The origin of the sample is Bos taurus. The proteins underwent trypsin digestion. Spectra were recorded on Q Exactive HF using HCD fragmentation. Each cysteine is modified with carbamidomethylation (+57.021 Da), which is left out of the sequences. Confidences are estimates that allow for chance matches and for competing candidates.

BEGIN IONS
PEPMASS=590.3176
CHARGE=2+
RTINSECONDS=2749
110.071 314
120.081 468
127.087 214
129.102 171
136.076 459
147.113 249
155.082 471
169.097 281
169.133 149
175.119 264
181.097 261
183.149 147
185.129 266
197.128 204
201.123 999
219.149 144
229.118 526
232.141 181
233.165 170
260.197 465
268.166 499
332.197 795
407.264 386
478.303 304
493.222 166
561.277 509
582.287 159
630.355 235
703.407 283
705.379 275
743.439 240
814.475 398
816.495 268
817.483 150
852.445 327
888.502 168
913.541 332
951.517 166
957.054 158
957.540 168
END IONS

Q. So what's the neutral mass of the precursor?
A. That works out to 1178.621 Da: (m/z − 1.00728) × 2.

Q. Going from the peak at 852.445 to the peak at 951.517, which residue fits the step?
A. The two peaks differ by 99.072; this matches valine (V), residue mass 99.068.

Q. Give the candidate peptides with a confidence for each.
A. DIVFLVDGSSK (confidence 99%)

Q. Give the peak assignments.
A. a2 at 201.123 | b2 at 229.118 | Imm-F at 120.081 | y8 at 852.445 | y7 at 705.379 | y1 at 147.113 | y1-H2O at 129.102 | y5 at 493.222 | y9 at 951.517
Further peaks fit a co-eluting peptide: APVVAIAVLDGR, charge 2, m/z 590.86; its peaks: b2 at 169.097 | y1 at 175.119 | y2 at 232.141 | b3 at 268.166 | y6 at 630.355 | y7 at 743.439 | y8 at 814.475 | y9 at 913.541